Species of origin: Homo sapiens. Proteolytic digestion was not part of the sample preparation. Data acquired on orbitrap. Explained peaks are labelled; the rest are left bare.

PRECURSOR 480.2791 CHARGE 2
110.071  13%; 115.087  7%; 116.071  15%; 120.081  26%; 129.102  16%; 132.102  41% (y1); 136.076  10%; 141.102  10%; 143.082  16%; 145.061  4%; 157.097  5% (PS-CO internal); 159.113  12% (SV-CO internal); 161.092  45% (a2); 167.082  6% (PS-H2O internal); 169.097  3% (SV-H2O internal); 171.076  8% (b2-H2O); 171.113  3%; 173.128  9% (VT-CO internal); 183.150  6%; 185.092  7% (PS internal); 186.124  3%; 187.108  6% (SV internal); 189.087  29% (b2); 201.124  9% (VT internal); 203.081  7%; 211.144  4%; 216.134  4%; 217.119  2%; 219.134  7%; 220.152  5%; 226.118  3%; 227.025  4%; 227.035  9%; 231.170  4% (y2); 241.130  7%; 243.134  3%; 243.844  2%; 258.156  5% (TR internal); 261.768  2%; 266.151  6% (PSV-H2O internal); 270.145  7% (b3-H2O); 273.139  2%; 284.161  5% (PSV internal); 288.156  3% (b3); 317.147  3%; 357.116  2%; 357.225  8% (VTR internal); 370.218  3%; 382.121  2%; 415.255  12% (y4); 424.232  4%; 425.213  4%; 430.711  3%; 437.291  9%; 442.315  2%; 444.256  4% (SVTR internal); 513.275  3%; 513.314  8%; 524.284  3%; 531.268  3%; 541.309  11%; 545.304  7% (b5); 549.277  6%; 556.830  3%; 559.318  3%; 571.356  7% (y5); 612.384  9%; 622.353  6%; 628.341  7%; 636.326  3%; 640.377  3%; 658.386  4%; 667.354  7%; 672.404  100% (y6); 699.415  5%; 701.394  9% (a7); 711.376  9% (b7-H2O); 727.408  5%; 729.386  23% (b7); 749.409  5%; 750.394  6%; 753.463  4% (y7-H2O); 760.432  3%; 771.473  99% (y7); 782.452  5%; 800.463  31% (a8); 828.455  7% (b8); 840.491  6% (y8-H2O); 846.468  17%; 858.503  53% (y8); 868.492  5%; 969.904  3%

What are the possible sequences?
TSVTRPSVL
Estimated probability: 99%

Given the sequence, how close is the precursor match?
Theoretical m/z = 480.2796, thus error = -1.1 ppm.